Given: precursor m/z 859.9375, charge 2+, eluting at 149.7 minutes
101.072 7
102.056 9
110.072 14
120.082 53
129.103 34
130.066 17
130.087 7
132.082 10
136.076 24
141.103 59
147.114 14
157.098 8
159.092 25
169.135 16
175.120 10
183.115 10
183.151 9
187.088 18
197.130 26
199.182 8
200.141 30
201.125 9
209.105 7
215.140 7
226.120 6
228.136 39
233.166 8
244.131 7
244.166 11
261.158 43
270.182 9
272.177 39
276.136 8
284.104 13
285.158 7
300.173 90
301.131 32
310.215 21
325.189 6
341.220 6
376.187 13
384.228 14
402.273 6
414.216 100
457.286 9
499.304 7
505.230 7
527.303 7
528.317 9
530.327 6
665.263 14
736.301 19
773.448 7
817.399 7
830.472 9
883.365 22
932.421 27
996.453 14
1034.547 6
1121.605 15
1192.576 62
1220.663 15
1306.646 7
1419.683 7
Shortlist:
- LWNLPVIFAC[+57.0215]EN[+0.9840]NK - 98%
Modified residues: carbamidomethylation on C10 and deamidation on N12; Calculated monoisotopic mass: 1717.8498 Da; Intensity explained: 65%; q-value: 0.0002
Assigned peaks: immonium E = 102.06, immonium F = 120.08, y(1)-H2O = 129.10, y(1)-NH3 = 130.09, y(1) = 147.11, immonium W = 159.09, internal-PV-CO = 169.14, internal-PV = 197.13, internal-NL-CO = 200.14, internal-NL = 228.14, y(2)-NH3 = 244.13, y(2) = 261.16, a(2) = 272.18, b(2) = 300.17, internal-WN = 301.13, internal-LPV = 310.22, internal-NLP = 325.19, y(3) = 376.19, b(3) = 414.22, internal-PVIF = 457.29, a(4) = 499.30, y(4) = 505.23, b(4) = 527.30, y(5) = 665.26, y(6) = 736.30, y(7) = 883.37, y(8) = 996.45, y(10) = 1192.58

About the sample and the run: The sample was obtained from Candida albicans. Isolated mitochondria; filter-aided sample preparation with trypsin digestion on 30 kDa spin filters; LC-MS/MS on an LTQ Orbitrap Elite. The sample: material: isolated mitochondria; extract: FASP trypsin digest. The enzyme used for digestion was trypsin. The instrument in this experiment was LTQ Orbitrap Elite; ions were fragmented by HCD.